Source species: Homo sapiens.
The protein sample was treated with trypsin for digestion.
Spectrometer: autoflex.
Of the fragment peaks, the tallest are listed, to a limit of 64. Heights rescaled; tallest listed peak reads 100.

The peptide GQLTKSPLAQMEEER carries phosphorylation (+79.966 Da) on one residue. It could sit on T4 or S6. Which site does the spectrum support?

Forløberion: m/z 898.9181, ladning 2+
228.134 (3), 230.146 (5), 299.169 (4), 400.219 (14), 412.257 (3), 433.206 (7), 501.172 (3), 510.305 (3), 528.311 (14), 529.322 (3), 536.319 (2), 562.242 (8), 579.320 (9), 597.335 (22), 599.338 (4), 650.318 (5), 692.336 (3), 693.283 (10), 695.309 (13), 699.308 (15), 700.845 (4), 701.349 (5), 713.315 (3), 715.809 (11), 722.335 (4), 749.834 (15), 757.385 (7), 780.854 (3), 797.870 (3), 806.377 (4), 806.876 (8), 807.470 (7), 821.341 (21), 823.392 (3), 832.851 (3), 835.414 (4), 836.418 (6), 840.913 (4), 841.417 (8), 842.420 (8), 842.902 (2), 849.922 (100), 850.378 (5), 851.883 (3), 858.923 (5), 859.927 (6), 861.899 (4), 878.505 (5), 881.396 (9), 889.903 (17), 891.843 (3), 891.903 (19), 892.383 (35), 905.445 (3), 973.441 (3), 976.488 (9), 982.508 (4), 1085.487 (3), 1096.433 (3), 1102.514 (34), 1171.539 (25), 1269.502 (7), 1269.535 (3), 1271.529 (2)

Site assignment: S6 (GQLTKS[+79.9663]PLAQMEEER). Take b4 at 400.219, b5 at 528.311 and y11^2 at 699.308: this evidence fits S6 and not T4.

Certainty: 0.99
Fragment ions:
299.169 → b3
400.219 → b4
433.206 → y3
510.305 → b5-H2O
528.311 → b5
562.242 → y4
597.335 → b6-H3PO4
650.318 → y11-H3PO4^2
693.283 → y5
695.309 → b6
699.308 → y11^2
700.845 → y12-H3PO4^2
701.349 → y12-H3PO4^2 iso1
749.834 → y12^2
757.385 → y13-H3PO4^2
797.870 → y13-NH3^2
806.377 → y13^2
807.470 → b8-H3PO4
821.341 → y6
849.922 → p-H3PO4^2
861.899 → y14-NH3^2
878.505 → b9-H3PO4
889.903 → p-H2O^2
892.383 → y7
905.445 → b8
976.488 → b9
1085.487 → y9-NH3
1102.514 → y9
1171.539 → y10-H3PO4
1269.502 → y10